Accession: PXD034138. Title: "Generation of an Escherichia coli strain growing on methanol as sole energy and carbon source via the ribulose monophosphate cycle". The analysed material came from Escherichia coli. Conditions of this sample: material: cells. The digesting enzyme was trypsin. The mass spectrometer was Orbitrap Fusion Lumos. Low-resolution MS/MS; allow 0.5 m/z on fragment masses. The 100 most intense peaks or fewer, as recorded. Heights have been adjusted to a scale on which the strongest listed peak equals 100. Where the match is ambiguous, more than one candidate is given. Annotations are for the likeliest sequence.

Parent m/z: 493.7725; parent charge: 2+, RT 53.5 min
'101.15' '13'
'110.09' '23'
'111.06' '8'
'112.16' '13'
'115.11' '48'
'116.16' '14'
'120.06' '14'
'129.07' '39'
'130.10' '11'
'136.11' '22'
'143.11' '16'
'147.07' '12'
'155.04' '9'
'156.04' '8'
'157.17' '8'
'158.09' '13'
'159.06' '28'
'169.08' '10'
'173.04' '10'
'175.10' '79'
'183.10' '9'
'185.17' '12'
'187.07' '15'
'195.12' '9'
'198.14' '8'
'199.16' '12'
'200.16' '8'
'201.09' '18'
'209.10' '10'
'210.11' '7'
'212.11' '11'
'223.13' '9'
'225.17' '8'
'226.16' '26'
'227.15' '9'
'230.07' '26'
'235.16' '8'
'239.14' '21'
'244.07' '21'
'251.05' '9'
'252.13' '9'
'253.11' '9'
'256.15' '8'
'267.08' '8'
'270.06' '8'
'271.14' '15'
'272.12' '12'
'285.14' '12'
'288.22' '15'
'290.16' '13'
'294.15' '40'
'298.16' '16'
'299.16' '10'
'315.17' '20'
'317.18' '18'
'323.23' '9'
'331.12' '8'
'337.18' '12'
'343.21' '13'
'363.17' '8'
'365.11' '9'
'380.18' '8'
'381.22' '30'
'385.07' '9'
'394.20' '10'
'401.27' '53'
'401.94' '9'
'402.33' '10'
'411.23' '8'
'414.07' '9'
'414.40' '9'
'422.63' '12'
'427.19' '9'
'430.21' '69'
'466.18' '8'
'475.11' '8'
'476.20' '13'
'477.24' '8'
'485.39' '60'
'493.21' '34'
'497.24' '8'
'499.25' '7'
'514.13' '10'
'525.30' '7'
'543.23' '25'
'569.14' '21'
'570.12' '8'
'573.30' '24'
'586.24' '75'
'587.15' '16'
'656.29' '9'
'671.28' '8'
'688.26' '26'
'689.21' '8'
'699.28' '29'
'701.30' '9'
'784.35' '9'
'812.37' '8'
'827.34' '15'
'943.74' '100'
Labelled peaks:
- y1 +R, 175.10
- y2 +I, 288.22
- y3 +I, 401.27
- y5 +GD, 573.30
- y6 +D, 688.26
- b1 +(carb)-V, 143.11
- b2 +R, 299.16
- b5 +DGD, 586.24
- b6 +I, 699.28
- b7 +I, 812.37
- y1-NH3, 158.09
- y4-NH3, 499.25
- a1, 115.11
- a2 or y2-NH3, 271.14
- y6-NH3 or a6, 671.28
- b5 isotope, 587.15
- y6 isotope, 689.21
Suggested sequence: (carb)-VRDGDIIR [fair]
Neutral mass: 985.530 Da